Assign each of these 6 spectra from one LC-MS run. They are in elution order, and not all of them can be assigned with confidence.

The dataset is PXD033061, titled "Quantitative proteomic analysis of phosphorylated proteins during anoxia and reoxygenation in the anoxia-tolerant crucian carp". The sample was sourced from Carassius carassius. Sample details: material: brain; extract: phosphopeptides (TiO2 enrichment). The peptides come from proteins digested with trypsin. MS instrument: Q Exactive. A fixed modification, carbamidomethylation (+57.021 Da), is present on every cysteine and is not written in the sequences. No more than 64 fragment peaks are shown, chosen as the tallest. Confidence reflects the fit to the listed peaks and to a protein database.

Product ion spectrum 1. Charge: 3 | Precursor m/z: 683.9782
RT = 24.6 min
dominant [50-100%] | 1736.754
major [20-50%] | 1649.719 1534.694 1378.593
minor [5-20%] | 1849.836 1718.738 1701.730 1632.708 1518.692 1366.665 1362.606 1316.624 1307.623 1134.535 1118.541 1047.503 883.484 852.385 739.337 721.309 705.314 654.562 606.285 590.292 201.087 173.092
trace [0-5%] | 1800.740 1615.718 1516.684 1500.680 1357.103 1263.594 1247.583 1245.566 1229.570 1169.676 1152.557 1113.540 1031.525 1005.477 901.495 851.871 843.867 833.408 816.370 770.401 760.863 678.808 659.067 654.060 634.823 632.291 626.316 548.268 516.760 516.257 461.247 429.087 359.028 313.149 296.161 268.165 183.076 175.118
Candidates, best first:
* EAISN[Deamidated]GVDESPTKDESSQR (very likely)
Backbone bonds with an ion: 12 of 18 | Order not fixed by the main ion series: E1-A2, P11-K13, E15-Q18
Peak labels:
1736.75,y(16)
1534.69,y(14)
1649.72,y(15)
1378.59,y(12)
1849.84,y(17)
1047.50,y(9)
1134.54,y(10)
1718.74,y(16)-H2O
201.09,b(2)
1632.71,y(15)-NH3
606.29,y(5)
721.31,y(6)
173.09,a(2)
739.34,y(13) 2+
1516.68,y(14)-H2O
632.29,y(11) 2+
1245.57,y(11)-H2O
183.08,b(2)-H2O
296.16,b(3)-H2O
175.12,y(1)

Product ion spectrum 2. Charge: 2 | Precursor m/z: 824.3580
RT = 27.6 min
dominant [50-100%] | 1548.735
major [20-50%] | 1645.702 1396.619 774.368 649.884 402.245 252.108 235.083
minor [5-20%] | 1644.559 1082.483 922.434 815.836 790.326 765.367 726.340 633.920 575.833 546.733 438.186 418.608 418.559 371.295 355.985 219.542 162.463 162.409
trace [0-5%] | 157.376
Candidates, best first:
* NHWQCQYNN[Deamidated]NIR (likely)
* NHWQCQYN[Deamidated]NNIR (long shot)
The site of the modification is ambiguous.
Peak labels (first sequence):
252.11,b(2)
402.25,y(3)
235.08,b(2)-NH3
815.84,p-NH3 2+
922.43,y(7)
438.19,b(3)

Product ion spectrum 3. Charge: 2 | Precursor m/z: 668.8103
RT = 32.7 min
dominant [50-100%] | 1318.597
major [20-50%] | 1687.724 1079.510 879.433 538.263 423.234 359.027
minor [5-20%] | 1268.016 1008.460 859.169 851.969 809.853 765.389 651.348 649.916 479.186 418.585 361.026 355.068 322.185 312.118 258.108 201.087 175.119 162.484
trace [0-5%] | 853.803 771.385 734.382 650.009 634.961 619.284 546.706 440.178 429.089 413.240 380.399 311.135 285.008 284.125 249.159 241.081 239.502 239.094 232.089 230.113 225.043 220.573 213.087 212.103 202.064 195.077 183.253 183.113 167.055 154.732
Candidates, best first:
* QEAENNLN[Deamidated]TFR (near certain)
Backbone bonds with an ion: 9 of 10 | Order not fixed by the main ion series: Q1-E2
Peak labels:
1079.51,y(9)
423.23,y(3)
538.26,y(4)
879.43,y(7)
1008.46,y(8)
765.39,y(6)
175.12,y(1)
312.12,b(3)-NH3
258.11,b(2)
651.35,y(5)
322.19,y(2)
230.11,a(2)
241.08,b(2)-NH3
440.18,b(4)-H2O
311.14,b(3)-H2O

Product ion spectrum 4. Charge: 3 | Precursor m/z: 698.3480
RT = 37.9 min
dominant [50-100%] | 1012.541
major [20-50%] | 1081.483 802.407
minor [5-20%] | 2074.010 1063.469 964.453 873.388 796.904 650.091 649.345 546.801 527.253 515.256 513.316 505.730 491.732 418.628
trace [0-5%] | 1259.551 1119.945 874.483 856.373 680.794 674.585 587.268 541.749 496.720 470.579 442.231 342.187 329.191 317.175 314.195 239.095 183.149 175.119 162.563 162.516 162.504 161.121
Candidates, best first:
* EN[Deamidated]GLKENSHAPISSLGEGPR (likely)
* ENGLKEN[Deamidated]SHAPISSLGEGPR (long shot)
The site of the modification is ambiguous.
Peak labels (first sequence):
1012.54,y(10)
802.41,y(8)
1081.48,b(10)
505.73,b(9) 2+
873.39,b(8)
515.26,y(5)
1063.47,b(10)-H2O
856.37,b(8)-NH3
175.12,y(1)
329.19,y(3)
496.72,b(9)-H2O 2+

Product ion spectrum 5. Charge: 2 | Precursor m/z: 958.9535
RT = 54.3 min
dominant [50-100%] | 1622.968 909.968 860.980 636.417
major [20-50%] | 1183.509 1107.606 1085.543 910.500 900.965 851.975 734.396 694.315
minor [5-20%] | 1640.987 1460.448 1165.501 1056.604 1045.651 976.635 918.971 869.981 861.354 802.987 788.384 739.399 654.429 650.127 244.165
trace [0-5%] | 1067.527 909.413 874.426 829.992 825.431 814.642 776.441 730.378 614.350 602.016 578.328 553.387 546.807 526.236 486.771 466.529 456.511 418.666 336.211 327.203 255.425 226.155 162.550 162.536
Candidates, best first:
* VAIIRT[Phospho]PPKS[Phospho]PATT[Phospho]PK (toss-up)
* VAIIRT[Phospho]PPKSPAT[Phospho]T[Phospho]PK (long shot)
* VAIIRTPPKS[Phospho]PAT[Phospho]T[Phospho]PK (long shot)
The site of the modification is ambiguous.
Peak labels (first sequence):
636.42,b(6)-H3PO4
909.97,p-H3PO4 2+
694.32,y(6)
734.40,b(6)
910.50,b(8)-H2O
1183.51,y(10)
1085.54,y(10)-H3PO4
244.17,y(2)
1056.60,b(9)
1165.50,y(10)-H2O
788.38,b(14)-H3PO4 2+
553.39,b(5)
909.41,y(15) 2+
327.20,y(3)-H3PO4
226.16,y(2)-H2O
526.24,y(4)

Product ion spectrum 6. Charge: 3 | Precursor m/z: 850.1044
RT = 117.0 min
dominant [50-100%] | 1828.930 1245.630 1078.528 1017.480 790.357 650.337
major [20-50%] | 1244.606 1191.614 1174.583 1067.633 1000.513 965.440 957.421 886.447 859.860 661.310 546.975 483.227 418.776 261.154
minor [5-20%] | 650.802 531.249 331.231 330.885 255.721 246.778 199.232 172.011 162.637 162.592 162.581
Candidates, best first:
* GHLDNISNNLLIGAVNIEN[Deamidated]DAVNK (likely)
* GHLDNISNNLLIGAVNIENDAVN[Deamidated]K (long shot)
The site of the modification is ambiguous.
Peak labels (first sequence):
650.34,b(6)
790.36,y(7)
1078.53,b(10)
1017.48,y(9)
1191.61,b(11)
1244.61,y(12)
1174.58,b(11)-NH3
483.23,b(9) 2+
965.44,b(9)
661.31,y(6)
261.15,y(2)
531.25,b(10)-NH3 2+